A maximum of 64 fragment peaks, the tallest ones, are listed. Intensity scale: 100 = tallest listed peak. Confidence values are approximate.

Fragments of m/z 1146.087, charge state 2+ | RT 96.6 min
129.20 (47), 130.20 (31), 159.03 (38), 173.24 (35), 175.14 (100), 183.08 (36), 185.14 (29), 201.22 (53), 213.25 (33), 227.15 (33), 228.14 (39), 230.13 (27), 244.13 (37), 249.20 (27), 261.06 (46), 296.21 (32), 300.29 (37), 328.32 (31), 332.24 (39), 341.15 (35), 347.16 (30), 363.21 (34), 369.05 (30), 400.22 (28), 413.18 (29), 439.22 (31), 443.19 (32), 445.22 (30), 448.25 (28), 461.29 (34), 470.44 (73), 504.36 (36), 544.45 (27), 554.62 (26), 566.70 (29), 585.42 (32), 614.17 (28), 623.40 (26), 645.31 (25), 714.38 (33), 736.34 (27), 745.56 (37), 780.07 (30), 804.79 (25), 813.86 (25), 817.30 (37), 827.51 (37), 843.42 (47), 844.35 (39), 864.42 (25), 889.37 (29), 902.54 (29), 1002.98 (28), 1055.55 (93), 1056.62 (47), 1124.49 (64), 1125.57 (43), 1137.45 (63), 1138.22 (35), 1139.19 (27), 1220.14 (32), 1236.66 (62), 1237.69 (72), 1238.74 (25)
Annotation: 175.14 is y1 +R, 363.21 is y3 +ST, 623.40 is y5 +FL, 736.34 is y6 +I, 1236.66 is y10, 201.22 is b2 +TV, 470.44 is b4 +LR, 585.42 is b5 +D, 714.38 is b6 +E, 843.42 is b7 +E, 1055.55 is b9 +PD, 902.54 is y15-H2O++, 296.21 is b3-H2O, 173.24 is a2, 1137.45 is precursor-H2O++, 159.03 is imm. W, 1056.62 is b9 13C
Sequence: TVLRDEEPDWVNTIFLSTR - very strong
Mods: none; Formula: C102H159N27O33; Monoisotopic mass: 2290.1594 Da; Share of listed intensity explained: 34%; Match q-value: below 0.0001; From protein: Putative Rieske 2Fe-2S iron-sulfur protein MSMEG_6410/MSMEI_6242 (MSMEG_6410, A0R635); Residues: 400-418; Observed mass: 2290.159 Da; Residues whose order the peaks leave open: T1-V2, L3-R4, P8-D9, W10-T13, F15-L16, S17-T18

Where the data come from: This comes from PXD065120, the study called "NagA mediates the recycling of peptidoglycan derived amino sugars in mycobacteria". The sample was sourced from Mycolicibacterium smegmatis. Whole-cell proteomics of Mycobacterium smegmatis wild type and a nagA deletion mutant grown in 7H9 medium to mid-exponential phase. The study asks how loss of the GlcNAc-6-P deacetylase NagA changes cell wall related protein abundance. Conditions of this sample: material: whole cells; medium: Middlebrook 7H9; time: mid-exponential phase (OD600 0.8); genotype: wild type. The protein sample was treated with trypsin for digestion. Measured on Orbitrap Fusion. The fragment scans are low resolution (about ±0.5 m/z).